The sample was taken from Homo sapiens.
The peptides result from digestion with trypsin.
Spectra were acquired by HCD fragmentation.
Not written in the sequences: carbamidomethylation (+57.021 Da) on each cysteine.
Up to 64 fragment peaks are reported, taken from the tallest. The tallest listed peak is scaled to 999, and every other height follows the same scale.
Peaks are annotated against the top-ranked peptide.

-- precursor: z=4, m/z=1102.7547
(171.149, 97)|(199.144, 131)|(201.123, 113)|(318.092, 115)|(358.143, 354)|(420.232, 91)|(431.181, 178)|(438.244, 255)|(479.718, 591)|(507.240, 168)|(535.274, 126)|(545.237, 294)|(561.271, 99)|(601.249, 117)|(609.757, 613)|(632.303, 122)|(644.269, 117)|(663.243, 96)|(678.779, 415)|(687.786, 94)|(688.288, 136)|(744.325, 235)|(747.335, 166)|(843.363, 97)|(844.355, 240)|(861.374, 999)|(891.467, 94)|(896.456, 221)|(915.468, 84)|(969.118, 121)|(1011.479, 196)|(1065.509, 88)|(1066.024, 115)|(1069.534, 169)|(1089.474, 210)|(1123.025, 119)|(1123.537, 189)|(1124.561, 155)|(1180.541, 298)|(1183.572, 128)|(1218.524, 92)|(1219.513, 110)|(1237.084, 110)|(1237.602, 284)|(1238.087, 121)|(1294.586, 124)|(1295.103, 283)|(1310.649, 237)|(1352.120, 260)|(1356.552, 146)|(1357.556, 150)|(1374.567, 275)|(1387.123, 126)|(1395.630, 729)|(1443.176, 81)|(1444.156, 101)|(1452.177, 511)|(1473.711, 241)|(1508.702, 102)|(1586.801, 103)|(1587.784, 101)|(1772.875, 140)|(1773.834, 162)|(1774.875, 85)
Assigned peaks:
438.24: y4+
896.46: y8+
1011.48: y9+
1124.56: y10+
1310.65: y11+
1473.71: y12+
1586.80: y13+
1772.88: y14+
1065.51: y17++
1123.03: y18++
1180.54: y19++
1237.08: y20++
1294.59: y21++
1352.12: y22++
1395.63: y23++
1452.18: y24++
1508.70: y25++
199.14: b2+
561.27: b5+
632.30: b6+
747.34: b7+
861.37: b8+
1089.47: b10+
1218.52: b11+
420.23: y4-H2O+
1387.12: y23-NH3++
1443.18: y24-H2O++
843.36: b8-H2O+
844.36: b8-NH3+
1374.57: b13-H2O+
171.15: a2+
201.12: int SI
318.09: int SDD
358.14: int PME
Top hit: VVSM[Oxidation]QADNPMESSILSDDIDDEEVWLYWIDSNKEPHGK (very strong)
Theoretical neutral mass: 4406.9835 Da
Protein match: Inositol 1,4,5-trisphosphate-gated calcium channel ITPR2 (ITPR2, Q14571)